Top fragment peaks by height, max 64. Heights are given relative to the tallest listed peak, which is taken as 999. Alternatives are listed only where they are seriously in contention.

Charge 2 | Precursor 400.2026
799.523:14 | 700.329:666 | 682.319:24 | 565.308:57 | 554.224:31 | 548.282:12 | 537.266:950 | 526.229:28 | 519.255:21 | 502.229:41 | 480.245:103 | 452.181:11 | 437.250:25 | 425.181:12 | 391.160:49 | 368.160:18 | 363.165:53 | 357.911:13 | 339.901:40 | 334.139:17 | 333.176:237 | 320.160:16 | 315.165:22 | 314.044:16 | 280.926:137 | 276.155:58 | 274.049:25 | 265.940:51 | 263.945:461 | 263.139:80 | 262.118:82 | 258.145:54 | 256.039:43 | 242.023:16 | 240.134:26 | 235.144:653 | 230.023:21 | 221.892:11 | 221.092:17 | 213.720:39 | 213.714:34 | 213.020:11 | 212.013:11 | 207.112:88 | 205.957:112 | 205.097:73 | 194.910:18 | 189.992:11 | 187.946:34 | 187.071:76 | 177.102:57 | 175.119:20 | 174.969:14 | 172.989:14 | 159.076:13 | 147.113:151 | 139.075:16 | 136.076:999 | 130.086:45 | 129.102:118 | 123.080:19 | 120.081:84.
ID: VYGFGEK, 0.99
Calculated mass: 798.3912 Da
Matched intensity: 75%
Backbone bonds with an ion: 6 of 6
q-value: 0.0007
Taxon: Synechocystis sp.
Order not shown by the fragments: none
Fragment assignments:
ion	m/z
imm(F)	120.08
y1-H2O	129.10
y1-NH3	130.09
imm(Y)	136.08
y1	147.11
internal-GE-CO	159.08
internal-GF-CO	177.10
internal-GE	187.07
internal-GF	205.10
internal-YG	221.09
a2	235.14
y2-H2O	258.15
internal-GFG	262.12
b2	263.14
y2	276.16
y3-H2O	315.17
b3	320.16
y3	333.18
internal-FGE	334.14
internal-YGF	368.16
internal-GFGE	391.16
internal-YGFG	425.18
y4	480.25
y5-H2O	519.26
y5	537.27
y6-H2O	682.32
y6	700.33

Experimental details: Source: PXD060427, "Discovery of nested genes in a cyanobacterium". Taxonomy: Synechocystis sp. PCC 6803. Conditions of this sample: strain: PCC 6803 wild type; material: cells; genotype: wild type carrying rhamnose-inducible FLAG-tagged protein plasmid; medium: CD medium, high-density cultivation; time: 24 h after rhamnose induction; extract: anti-FLAG co-immunoprecipitation eluate. Proteins were subjected to digestion with trypsin. The instrument used was Q Exactive HF. Processing: isotope clusters collapsed and converted to charge 1; other peaks left as measured.